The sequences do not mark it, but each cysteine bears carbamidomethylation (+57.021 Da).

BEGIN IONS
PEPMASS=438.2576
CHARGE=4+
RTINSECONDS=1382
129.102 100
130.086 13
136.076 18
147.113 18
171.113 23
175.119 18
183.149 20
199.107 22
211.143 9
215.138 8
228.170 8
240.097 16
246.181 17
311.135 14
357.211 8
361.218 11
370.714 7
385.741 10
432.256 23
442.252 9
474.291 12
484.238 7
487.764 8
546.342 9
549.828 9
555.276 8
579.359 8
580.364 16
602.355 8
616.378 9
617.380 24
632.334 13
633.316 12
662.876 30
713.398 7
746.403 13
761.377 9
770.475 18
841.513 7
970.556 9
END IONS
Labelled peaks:
y1 147.113
y2 246.181
y4 474.291
y7 770.475
y7^2 385.741
y8 841.513
y9 970.556
y10^2 549.828
y12^2 662.876
y12^3 442.252
y13^2 713.398
b2 228.170
y1-H2O 129.102
y1-NH3 130.086
y3-H2O 357.211
b2-NH3 211.143
PEKE internal 484.238
PEKEA internal 555.276
Suggested sequence: KVPTPEKEAPAKVEVK - confident
Mods: none
Calculated mass: 1749.0036 Da
Precursor mass error: -1.3 ppm
Protein: Neurofilament heavy polypeptide (NEFH, P12036)
Protein's organism: Homo sapiens
Observed mass: 1749.001 Da
Stretches of unproven order: K1-V2, P5-E6, P10-K12, V13-E14

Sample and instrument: The biological source of the sample is Homo sapiens. Sample details: clinical group: histologically normal; time: adult; material: frontal cortex; extract: basic reversed-phase peptide fractionation; method: basic reversed-phase fractionation, LTQ Orbitrap Elite; fraction: 08. Proteins were digested with trypsin. Fragmentation: HCD.